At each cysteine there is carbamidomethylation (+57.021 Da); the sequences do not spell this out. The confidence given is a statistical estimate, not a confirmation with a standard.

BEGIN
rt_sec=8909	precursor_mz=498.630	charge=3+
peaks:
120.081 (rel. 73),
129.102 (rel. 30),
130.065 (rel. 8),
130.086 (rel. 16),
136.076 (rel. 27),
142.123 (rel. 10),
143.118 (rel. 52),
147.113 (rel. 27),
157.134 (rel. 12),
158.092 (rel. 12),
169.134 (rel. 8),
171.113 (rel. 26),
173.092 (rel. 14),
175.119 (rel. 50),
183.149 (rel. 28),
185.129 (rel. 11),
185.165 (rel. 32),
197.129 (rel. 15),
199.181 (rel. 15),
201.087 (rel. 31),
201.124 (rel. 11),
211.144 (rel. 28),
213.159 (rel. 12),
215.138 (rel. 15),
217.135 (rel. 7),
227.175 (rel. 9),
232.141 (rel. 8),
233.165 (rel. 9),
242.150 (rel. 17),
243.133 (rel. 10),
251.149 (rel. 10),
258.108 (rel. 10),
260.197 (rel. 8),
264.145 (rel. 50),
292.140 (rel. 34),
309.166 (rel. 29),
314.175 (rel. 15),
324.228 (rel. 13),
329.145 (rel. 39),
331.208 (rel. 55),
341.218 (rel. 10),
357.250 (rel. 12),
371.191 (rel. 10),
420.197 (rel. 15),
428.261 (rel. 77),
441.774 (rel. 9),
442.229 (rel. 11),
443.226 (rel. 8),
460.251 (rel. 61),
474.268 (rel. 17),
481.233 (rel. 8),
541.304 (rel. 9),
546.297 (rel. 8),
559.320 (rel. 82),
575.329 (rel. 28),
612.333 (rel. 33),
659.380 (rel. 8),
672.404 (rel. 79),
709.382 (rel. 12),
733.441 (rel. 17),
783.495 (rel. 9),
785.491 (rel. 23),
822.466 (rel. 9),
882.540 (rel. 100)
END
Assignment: AVAEQIPLLVQ(+0.98)GVR
Probability: 90%
Competing matches: none in contention
Calculated mass: 1492.8613 Da
Intensity explained: 57%
Backbone bonds with an ion: 10 of 13
Order not fixed by the main ion series: A1-V2, Q5-I6, G12-V13
Peaks accounted for: 882.540 is y8; 559.320 is y5; 672.404 is y6; 460.251 is y4; 331.208 is y3; 143.118 is a2; 175.119 is y1; 329.145 is internal-AEQ; 612.333 is b6; 185.165 is internal-LV-CO; 201.087 is internal-AE; 211.144 is internal-IP; 183.149 is internal-IP-CO; 171.113 is b2; 785.491 is y7; 242.150 is b3; 199.181 is internal-LL-CO; 173.092 is internal-AE-CO; 324.228 is internal-IPL; 709.382 is b7; 158.092 is y1-NH3; 213.159 is internal-LV; 442.229 is internal-AEQI; 258.108 is internal-EQ; 371.191 is b4; 227.175 is internal-LL; 822.466 is b8; 441.774 is y8++; 443.226 is y4-NH3

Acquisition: Material from Homo sapiens was analysed. Sample conditions: run type: fraction series; strain: HEK293; material: cells; dose: 250 µg peptide; fraction: 05. Protein cleavage by trypsin. The technique used to fragment the peptides was HCD.